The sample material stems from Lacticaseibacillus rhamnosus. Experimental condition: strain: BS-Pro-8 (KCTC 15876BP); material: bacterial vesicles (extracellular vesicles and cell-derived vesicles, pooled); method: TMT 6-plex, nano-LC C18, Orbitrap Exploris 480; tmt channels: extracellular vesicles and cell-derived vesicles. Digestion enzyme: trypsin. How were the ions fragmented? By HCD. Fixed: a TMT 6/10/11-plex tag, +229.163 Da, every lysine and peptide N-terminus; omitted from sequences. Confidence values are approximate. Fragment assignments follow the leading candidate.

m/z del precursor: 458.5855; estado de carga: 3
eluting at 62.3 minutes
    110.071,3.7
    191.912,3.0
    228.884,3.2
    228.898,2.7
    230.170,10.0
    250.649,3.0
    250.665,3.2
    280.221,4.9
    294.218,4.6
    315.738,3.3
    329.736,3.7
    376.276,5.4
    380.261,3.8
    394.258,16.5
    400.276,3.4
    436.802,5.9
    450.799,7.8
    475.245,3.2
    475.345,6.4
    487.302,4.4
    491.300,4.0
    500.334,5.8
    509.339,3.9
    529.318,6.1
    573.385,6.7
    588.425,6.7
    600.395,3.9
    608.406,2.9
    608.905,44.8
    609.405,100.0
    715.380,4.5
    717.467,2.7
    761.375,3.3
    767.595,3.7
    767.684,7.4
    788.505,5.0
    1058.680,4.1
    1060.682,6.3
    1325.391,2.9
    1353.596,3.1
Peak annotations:
y3 475.245
b2 400.276
b3 529.318
b5 715.380
immonium H 110.071
whole tag 230.170
Best candidate: GLEEGLAHYR
Confidence: probable, 90%
Calculated mass: 1372.7302 Da; Precursor error: +3.2 ppm; Share of listed intensity explained: 9%; Bond coverage: 4 of 9; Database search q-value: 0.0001